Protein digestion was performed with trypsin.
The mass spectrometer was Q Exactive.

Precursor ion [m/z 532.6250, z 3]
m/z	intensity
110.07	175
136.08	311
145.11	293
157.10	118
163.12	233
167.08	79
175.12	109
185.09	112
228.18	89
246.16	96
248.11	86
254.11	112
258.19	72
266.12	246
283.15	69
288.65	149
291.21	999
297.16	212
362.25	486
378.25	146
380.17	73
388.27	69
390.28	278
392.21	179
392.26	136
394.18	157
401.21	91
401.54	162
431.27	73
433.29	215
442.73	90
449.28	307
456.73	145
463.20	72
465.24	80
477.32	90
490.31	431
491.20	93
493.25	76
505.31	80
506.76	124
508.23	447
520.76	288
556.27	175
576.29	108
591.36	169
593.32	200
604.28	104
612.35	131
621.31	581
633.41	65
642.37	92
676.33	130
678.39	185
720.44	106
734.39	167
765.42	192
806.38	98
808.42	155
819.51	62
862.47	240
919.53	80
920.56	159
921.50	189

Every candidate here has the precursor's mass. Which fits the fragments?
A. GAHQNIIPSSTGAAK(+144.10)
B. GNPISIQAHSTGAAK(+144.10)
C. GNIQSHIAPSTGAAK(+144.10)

Best fit: A
Count the b and y ions that match: 13 for A, 6 for B and 6 for C.

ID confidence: 0.99
Interpreted peaks:
mz,ion
110.07,imm. H
145.11,intact tag
157.10,int(PS-CO)
167.08,int(PS-H2O)
185.09,int(PS)
248.11,b3-H2O
266.12,b3
291.21,y1
362.25,y2
380.17,int(HQN)
394.18,b4
433.29,y3
490.31,y4
491.20,b5-NH3
493.25,int(HQNI)
508.23,b5
591.36,y5
593.32,a6
604.28,b6-NH3
621.31,b6
678.39,y6
734.39,b7
765.42,y7
862.47,y8